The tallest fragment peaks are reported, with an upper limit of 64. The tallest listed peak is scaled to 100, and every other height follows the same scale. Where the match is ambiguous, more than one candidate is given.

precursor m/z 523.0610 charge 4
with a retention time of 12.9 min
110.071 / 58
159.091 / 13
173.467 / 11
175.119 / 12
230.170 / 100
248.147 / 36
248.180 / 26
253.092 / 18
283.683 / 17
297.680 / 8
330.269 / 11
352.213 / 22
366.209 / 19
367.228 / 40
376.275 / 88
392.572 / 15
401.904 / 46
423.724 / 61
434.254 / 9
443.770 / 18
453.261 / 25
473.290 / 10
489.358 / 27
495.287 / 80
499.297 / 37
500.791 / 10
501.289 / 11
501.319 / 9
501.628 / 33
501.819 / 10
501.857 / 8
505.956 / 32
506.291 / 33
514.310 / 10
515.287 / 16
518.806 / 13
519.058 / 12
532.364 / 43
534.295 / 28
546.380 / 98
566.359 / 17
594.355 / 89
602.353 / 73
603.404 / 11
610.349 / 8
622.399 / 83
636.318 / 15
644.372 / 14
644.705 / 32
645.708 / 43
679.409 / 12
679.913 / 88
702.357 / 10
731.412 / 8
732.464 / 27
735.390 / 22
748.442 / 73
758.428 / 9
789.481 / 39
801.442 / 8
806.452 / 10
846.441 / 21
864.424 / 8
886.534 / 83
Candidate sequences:
1. (tmt)-HQVHDK(tmt)PGWGLK(tmt) - near certain
Mods: a TMT 6/10/11-plex tag on the N-terminus, a TMT 6/10/11-plex tag on K6 and a TMT 6/10/11-plex tag on K12; Formula: C88[13C]12H156N23[15N]3O22; Precursor error: -2.5 ppm; Share of listed intensity explained: 74%; Backbone bonds with an ion: 11 of 11; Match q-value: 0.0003; Residues the ladder does not order: none
Interpreted peaks:
- 110.07: imm(H)
- 159.09: imm(W)
- 230.17: cleaved tag
- 248.15: b2^2
- 253.09: internal-HD
- 297.68: b3^2
- 366.21: b4^2
- 367.23: b1
- 376.28: y1
- 401.90: b6^3
- 423.72: b5^2
- 434.25: b7^3
- 443.77: y6^2
- 453.26: b8^3
- 473.29: internal-DK(tmt)
- 489.36: y2
- 495.29: b2
- 499.30: y9^3
- 515.29: b9^3
- 518.81: prec-NH3^4
- 519.06: prec-NH3^4 iso1
- 534.30: b10^3
- 546.38: y3
- 566.36: a3
- 594.36: b3
- 602.35: b6^2
- 610.35: internal-HDK(tmt)
- 622.40: y7^2
- 679.91: y8^2
- 731.41: b4
- 732.46: y4
- 748.44: y9^2
- 789.48: y5
- 846.44: b5
- 886.53: y6

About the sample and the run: Sample origin: Thermochaetoides thermophila. Recorded for this sample: strain: CGMCC 3.17990; material: mycelium; medium: CCM medium; time: 3 days growth; temperature: 30, 50 and 55 °C mixed in one TMT set; fraction: 18. Protease: trypsin. Data were collected with HCD fragmentation on Q Exactive Plus.